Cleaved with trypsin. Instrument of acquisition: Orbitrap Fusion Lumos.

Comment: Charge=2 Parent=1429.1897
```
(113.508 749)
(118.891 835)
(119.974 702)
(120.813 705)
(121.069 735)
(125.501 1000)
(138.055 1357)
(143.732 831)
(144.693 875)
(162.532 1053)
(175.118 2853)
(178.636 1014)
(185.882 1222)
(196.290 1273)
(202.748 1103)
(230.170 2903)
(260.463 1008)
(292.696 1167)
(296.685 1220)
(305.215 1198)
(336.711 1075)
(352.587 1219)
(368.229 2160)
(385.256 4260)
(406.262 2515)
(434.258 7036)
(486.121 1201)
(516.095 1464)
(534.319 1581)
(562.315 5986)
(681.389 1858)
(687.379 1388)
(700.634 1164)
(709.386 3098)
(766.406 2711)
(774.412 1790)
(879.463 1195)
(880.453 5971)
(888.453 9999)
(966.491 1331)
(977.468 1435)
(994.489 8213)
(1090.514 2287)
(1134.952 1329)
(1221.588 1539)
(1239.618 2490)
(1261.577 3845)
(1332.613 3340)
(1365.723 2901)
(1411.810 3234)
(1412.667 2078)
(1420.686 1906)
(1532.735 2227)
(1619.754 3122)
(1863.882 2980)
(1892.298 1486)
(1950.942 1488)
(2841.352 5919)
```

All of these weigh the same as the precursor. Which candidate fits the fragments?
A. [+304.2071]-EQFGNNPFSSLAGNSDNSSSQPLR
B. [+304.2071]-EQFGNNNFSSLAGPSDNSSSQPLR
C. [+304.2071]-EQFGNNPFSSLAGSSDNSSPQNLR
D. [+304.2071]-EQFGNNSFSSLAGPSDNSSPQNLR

Choose A, [+304.2071]-EQFGNNPFSSLAGNSDNSSSQPLR.

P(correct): 99%
Peak assignments:
  175.118 y1
  305.215 intact tag
  368.229 y3-NH3
  385.256 y3
  406.262 a1
  434.258 b1
  534.319 a2
  562.315 b2
  681.389 a3
  687.379 y6
  709.386 b3
  766.406 b4
  774.412 y7
  880.453 b5
  888.453 y8
  966.491 a6
  977.468 b6-NH3
  994.489 b6
  1090.514 y10
  1221.588 b8-NH3
  1261.577 y12
  1332.613 y13
  1412.667 b10
  1420.686 parent-NH3++
  1532.735 y15
  1619.754 y16
  1863.882 y18